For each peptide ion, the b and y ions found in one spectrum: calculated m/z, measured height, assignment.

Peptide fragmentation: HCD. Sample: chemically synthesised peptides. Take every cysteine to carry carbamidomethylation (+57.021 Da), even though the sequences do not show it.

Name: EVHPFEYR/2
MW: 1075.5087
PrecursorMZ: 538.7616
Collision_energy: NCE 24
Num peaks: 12
175.119 2 y1
229.118 2 b2
338.182 21 y2
356.177 5 y5++
366.177 58 b3
424.706 84 y6++
467.225 2 y3
474.240 10 y7++
614.293 4 y4
711.346 100 y5
739.341 7 b6
848.405 7 y6

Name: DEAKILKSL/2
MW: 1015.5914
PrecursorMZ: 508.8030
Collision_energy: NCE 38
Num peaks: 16
132.102 43 y1
219.134 71 y2
245.077 100 b2
316.114 20 b3
347.229 40 y3
351.250 7 y6++
386.768 8 y7++
443.256 8 b8++
444.209 16 b4
460.313 16 y4
557.293 37 b5
573.397 10 y5
670.377 14 b6
701.492 7 y6
772.529 5 y7
798.472 2 b7

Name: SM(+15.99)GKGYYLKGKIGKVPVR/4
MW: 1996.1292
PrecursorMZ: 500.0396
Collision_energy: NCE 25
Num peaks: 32
175.119 11 y1
186.124 33 y3++
235.075 17 b2
235.658 8 y4++
299.705 6 y5++
328.216 6 y6++
361.245 8 y10+++
371.240 100 y3
384.758 6 y7++
398.940 11 y11+++
402.173 6 b7++
453.294 8 y12+++
470.309 31 y4
477.316 42 y9++
509.950 58 b14+++
522.763 3 b9++
526.656 19 y14+++
541.364 50 y10++
542.973 97 b15+++
569.354 6 y15+++
588.361 97 y16+++
597.906 17 y11++
598.404 14 y5
608.346 6 b17+++
615.321 3 b11++
640.276 6 b6
655.425 6 y6
764.421 6 b14++
789.480 6 y14++
803.339 8 b7
813.955 6 b15++
916.423 6 b8

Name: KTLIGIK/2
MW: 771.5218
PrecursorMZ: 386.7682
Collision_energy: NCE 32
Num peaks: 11
147.113 49 y1
230.150 3 b2
260.197 13 y2
317.218 48 y3
343.234 3 b3
430.302 35 y4
456.318 2 b4
513.340 10 b5
543.386 40 y5
626.424 11 b6
644.434 100 y6